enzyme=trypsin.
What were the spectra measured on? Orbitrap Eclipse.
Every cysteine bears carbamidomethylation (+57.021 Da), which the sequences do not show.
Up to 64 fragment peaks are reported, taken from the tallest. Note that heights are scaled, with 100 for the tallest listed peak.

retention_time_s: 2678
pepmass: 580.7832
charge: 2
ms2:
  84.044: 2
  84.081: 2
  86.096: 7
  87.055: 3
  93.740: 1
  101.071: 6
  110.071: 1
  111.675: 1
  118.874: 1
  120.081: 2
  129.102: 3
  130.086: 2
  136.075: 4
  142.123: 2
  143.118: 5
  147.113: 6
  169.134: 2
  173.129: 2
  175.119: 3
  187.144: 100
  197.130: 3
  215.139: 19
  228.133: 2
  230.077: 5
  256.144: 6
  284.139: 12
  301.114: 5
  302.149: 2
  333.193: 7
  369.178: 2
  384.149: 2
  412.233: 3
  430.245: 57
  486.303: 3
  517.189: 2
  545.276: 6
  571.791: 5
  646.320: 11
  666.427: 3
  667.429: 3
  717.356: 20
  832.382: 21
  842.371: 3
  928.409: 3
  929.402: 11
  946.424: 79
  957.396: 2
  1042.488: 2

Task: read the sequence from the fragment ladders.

Precursor: m/z 580.7832; charge: 2+; neutral mass: 1159.552 Da.

Beginning at water plus a proton (19.018), read the y ions from the C-terminus:
y1 147.113: +128.095 = K
y2 333.193: +186.080 = W
y3 430.245: +97.052 = P
y4 545.276: +115.031 = D
y5 646.320: +101.044 = T
y6 717.356: +71.036 = A
y7 832.382: +115.026 = D
y8 946.424: +114.042 = N
The whole peptide (MH+) lies 214.14 above the last y ion, matching possibly L/I + T (order not shown)

Together the steps give [gap 214.14]NDATDPWK, with each open stretch written as its mass.

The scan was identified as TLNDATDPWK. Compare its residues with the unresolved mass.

Gap 214.14 -> TL (214.132)
Total: 1159.551 Da calculated, 1159.552 Da from the precursor.

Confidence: almost certain
Marked peaks: 84.081 (imm. K-NH3) | 86.096 (imm. L/I) | 87.055 (imm. N) | 129.102 (y1-H2O) | 130.086 (y1-NH3) | 147.113 (y1) | 187.144 (a2) | 197.130 (b2-H2O) | 215.139 (b2) | 228.133 (int. LN) | 230.077 (int. ND) | 256.144 (int. PW-CO) | 284.139 (int. PW) | 301.114 (int. NDA) | 333.193 (y2) | 412.233 (y3-H2O) | 430.245 (y3) | 545.276 (y4) | 646.320 (y5) | 717.356 (y6) | 832.382 (y7) | 928.409 (y8-H2O) | 929.402 (y8-NH3) | 946.424 (y8) | 1042.488 (y9-NH3)